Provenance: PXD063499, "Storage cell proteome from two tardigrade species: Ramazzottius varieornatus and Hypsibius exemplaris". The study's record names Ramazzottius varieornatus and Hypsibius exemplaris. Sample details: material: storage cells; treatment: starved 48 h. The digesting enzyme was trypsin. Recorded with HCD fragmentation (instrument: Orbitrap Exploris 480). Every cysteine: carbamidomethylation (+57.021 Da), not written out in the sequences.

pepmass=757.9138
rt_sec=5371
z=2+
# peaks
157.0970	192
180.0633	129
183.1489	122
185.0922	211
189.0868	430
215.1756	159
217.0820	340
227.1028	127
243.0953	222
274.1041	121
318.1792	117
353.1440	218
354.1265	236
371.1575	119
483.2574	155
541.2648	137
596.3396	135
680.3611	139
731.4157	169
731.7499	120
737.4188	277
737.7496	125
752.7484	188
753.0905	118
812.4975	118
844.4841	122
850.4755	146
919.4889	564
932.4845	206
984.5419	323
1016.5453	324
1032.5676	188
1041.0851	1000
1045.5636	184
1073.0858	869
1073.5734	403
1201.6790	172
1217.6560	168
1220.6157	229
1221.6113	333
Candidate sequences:
  SPLGQLPYIEVNGK (fairly high, 90%)
Modified residues: none | From protein: glutathione transferase (RvY_10040-1, A0A1D1VJ81) | Protein positions: 50-63 | Observed mass: 1513.813 Da | Order not shown by the fragments: S1-P2, G4-Q5, P7-V11, N12-K14
What each peak is: a2 157.0970 | b2 185.0922 | y3 318.1792 | b5 483.2574 | b6 596.3396 | y8 919.4889 | y9 1032.5676 | y11 1217.6560